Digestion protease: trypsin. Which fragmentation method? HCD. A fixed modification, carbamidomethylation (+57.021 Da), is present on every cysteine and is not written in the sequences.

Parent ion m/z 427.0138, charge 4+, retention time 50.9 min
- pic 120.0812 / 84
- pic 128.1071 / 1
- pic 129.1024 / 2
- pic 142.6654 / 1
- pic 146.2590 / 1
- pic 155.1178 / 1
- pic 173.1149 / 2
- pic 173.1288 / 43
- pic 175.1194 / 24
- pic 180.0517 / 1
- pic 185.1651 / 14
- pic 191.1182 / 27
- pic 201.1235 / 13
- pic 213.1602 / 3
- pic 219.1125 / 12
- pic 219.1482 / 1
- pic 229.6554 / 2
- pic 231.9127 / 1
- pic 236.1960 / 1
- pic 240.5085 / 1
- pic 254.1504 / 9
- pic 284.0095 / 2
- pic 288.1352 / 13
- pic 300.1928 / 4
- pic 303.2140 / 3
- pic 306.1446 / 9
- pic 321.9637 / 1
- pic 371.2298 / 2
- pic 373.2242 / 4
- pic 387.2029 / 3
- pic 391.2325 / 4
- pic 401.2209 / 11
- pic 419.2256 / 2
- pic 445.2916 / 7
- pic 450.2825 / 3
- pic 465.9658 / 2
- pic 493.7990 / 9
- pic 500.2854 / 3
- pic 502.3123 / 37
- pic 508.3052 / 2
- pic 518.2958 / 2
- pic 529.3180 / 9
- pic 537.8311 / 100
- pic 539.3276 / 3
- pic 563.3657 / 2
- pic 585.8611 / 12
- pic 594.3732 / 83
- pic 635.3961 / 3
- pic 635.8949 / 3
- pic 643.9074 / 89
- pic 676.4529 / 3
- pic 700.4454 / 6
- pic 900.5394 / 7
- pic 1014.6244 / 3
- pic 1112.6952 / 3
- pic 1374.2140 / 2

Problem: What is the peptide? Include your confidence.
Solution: FASIVIANGRLLFKR
P(correct): 99%

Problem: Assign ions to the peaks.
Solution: {"y_1": 175.1194, "y_2": 303.2140, "y_3": 450.2825, "y_4": 563.3657, "y_5": 676.4529, "y_7++": 445.2916, "y_8++": 502.3123, "y_9++": 537.8311, "y_10++": 594.3732, "y_11++": 643.9074, "y_12++": 700.4454, "b_2": 219.1125, "b_3": 306.1446, "b_4": 419.2256, "b_5": 518.2958, "y_8-NH3++": 493.7990, "y_9-NH3++": 529.3180, "y_10-NH3++": 585.8611, "y_11-NH3++": 635.3961, "b_3-H2O": 288.1352, "b_4-H2O": 401.2209, "b_5-H2O": 500.2854, "a_2": 191.1182, "a_4": 391.2325, "int. SI-CO": 173.1288, "int. IV-CO": 185.1651, "int. SI": 201.1235, "int. IV": 213.1602, "int. SIV": 300.1928, "int. ASIV": 371.2298, "imm(F)": 120.0812, "y_11-NH3++ isotope": 635.8949}

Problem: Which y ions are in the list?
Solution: y1, y2, y3, y4, y5, y7, y8, y9, y10, y11 and y12.

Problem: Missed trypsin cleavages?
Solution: Cleavage did not occur after R10 and K14; the total is 2.